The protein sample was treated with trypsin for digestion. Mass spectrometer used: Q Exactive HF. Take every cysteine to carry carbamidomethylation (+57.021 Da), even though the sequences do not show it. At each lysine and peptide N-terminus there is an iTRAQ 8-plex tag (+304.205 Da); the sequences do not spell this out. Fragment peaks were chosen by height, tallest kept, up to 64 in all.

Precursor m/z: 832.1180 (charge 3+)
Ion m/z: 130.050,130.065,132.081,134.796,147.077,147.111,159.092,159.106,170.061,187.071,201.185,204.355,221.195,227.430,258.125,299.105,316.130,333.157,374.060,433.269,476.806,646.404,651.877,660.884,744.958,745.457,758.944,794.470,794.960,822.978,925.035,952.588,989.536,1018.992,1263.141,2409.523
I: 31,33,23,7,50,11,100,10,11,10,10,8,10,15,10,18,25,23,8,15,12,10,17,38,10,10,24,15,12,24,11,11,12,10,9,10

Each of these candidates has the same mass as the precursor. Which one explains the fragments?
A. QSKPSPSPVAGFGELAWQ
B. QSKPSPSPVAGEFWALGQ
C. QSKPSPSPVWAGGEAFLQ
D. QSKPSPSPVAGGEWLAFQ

The answer is QSKPSPSPVAGFGELAWQ, option A.

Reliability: almost certain, 99%
Annotated peaks: 147.077 = y1 +Q, 333.157 = y2 +W, 433.269 = b1 +Q, 952.588 = b3 +SK, 476.806 = b3++, 660.884 = b7++, 758.944 = b9++ +PV, 794.470 = b10++ +A, 822.978 = b11++ +G, 925.035 = b13++ +FG, 989.536 = b14++ +E, 130.050 = y1-NH3, 316.130 = y2-NH3, 651.877 = b7-H2O++, 187.071 = internal GE, 258.125 = internal AW, 159.092 = imm W